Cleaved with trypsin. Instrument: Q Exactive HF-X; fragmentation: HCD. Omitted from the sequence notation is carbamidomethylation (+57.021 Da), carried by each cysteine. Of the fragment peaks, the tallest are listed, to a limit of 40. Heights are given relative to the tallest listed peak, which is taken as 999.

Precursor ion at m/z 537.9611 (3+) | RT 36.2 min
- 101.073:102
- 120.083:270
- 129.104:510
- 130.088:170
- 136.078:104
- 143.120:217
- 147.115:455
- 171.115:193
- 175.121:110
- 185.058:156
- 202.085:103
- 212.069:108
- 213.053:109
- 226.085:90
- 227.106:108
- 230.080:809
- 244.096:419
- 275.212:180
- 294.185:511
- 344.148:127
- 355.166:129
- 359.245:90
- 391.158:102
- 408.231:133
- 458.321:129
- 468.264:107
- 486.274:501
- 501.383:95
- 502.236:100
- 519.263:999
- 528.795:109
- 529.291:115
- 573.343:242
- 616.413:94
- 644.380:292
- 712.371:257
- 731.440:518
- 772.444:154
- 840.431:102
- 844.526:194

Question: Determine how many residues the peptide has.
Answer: It contains 14 residues.

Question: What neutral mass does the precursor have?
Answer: (m/z − 1.00728) × 3 = 1610.861 Da.

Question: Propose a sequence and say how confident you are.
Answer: RDLTPEQQADVIAR (almost certain, 99%)

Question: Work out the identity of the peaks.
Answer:
101.073  imm Q
175.121  y1
359.245  y3
468.264  b4-H2O
486.274  b4
573.343  y5
644.380  y6
712.371  b6
772.444  y7
840.431  b7

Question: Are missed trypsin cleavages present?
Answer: Missed sites: 1, after R1.

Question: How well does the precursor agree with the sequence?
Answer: The calculated m/z is 537.9532, so the error is +14.8 ppm.

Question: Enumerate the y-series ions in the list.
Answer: y1, y3, y5, y6 and y7.

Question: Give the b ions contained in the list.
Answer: b4, b6 and b7.